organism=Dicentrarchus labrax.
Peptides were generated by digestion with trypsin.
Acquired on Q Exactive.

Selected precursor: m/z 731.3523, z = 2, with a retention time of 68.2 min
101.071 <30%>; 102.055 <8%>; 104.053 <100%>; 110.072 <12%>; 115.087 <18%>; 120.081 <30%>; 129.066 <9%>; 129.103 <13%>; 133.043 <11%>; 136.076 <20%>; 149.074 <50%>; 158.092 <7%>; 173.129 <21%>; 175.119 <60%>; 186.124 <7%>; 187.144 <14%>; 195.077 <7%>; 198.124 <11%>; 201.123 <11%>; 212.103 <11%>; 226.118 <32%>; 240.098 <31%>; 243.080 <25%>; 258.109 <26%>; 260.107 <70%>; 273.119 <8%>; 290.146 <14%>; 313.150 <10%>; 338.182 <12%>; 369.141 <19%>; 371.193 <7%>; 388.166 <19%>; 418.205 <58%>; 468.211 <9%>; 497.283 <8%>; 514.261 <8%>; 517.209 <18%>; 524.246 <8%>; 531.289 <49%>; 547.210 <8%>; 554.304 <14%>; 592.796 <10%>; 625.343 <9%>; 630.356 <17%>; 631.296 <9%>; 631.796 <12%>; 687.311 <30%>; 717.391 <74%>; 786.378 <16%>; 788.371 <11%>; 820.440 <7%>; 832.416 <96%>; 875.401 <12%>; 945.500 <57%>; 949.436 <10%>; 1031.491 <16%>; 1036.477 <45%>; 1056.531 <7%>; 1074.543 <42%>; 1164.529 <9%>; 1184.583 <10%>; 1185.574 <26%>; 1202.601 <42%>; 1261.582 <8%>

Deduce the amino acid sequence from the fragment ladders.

Converting the precursor at m/z 731.3523 (2+) to neutral mass gives 1460.690 Da.

y ions in order from the C-terminus, measured from water plus a proton (19.018):
y1 175.119: +156.101 = R
y2 290.146: +115.027 = D
y? 418.205: +128.059 = a gap consistent with Q, or A + G
y? 531.289: +113.084 = L/I
y? 630.356: +99.067 = V
y? 717.391: +87.035 = S
y? 832.416: +115.025 = D
y? 945.500: +113.084 = L/I
y? 1074.543: +129.043 = E
y? 1202.601: +128.058 = Q
Remainder from the last y ion to MH+: 259.10 = a gap consistent with C(+57.02) + V, or M + Q

b ladder as read from the N-terminus, with a proton (1.007) as the base:
b2 260.107: +259.100 = a gap consistent with C(+57.02) + V, or M + Q
b3 388.166: +128.059 = Q
b4 517.209: +129.043 = E

Partial sequence: [259.100]QELDSVL[128.059]DR. Mass does not tell L from I, so L stands for either.

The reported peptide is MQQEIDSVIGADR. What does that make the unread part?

259.100 Da is MQ, whose residues add up to 259.099.
128.059 Da is GA, whose residues add up to 128.059.
Total: 1460.693 Da calculated, 1460.690 Da from the precursor.

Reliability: near certain, 99%
Assignments: 175.119 (y1), 290.146 (y2), 418.205 (y4), 531.289 (y5), 630.356 (y6), 717.391 (y7), 832.416 (y8), 945.500 (y9), 1074.543 (y10), 1202.601 (y11), 260.107 (b2), 388.166 (b3), 517.209 (b4), 158.092 (y1-NH3), 273.119 (y2-NH3), 514.261 (y5-NH3), 1056.531 (y10-H2O), 1184.583 (y11-H2O), 1185.574 (y11-NH3), 592.796 (y11-H2O++), 243.080 (b2-NH3), 129.066 (GA internal), 240.098 (QE-H2O internal), 258.109 (QE internal), 371.193 (QEI internal), 101.071 (immonium Q), 102.055 (immonium E), 104.053 (immonium M)